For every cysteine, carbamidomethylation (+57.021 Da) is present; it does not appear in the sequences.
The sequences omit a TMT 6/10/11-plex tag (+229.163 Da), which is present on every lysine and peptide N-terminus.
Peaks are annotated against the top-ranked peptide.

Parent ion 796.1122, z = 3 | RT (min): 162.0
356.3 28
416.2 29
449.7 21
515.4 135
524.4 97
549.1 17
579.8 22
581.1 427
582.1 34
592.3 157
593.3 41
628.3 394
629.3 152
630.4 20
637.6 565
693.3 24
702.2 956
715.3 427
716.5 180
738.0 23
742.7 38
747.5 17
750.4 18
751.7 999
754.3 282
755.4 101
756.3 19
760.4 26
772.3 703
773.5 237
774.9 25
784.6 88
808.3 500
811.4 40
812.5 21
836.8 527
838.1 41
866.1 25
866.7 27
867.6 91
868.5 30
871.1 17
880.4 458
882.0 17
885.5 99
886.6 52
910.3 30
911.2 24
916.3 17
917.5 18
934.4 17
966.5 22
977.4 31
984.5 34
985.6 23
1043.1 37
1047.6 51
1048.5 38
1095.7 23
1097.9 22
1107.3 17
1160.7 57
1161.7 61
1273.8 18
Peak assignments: 416.2 y3 +LQR, 628.3 y5 +PD, 715.3 y6 +S, 772.3 y7 +G, 885.5 y8 +L, 984.5 y9 +V, 592.3 b3 +QYA, 760.4 b5 +PA, 1047.6 b8 +SSL, 524.4 b8^2, 1160.7 b9 +L, 637.6 b10^2 +L, 702.2 b11^2 +E, 751.7 b12^2 +V, 808.3 b13^2 +L, 836.8 b14^2 +G, 880.4 b15^2 +S, 754.3 y7-H2O, 867.6 y8-H2O, 966.5 y9-H2O, 593.3 b3 isotope, 629.3 y5 isotope, 716.5 y6 isotope, 755.4 y7-H2O isotope, 773.5 y7 isotope, 868.5 y8-H2O isotope, 886.6 y8 isotope, 985.6 y9 isotope, 1048.5 b8 isotope
Best candidate: QYAPASSLLLEVLGSPDLQR (99%)
Mods: only the fixed ones
Theoretical neutral mass: 2385.3107 Da
Bonds covered: 11 of 19
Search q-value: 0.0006
From protein: Ribosome assembly protein Noc2 (PAPYR_4195, A0ABQ8UNC4)
Protein positions: 465-484
Organism: Paratrimastix pyriformis
Precursor neutral mass: 2385.315 Da
Residues the ladder does not order: Q1-A3, P4-A5, S6-L8, P16-D17, L18-R20

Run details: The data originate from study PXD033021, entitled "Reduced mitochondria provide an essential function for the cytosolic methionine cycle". Organism: Paratrimastix pyriformis. Sample details: material: cells; tmt channels: differential centrifugation subcellular fractions (LOPIT). Digestion protease: trypsin. The mass spectrometer used was Orbitrap Fusion, with CID as the fragmentation method. Fragment masses are of low resolution, good to about 0.5 m/z.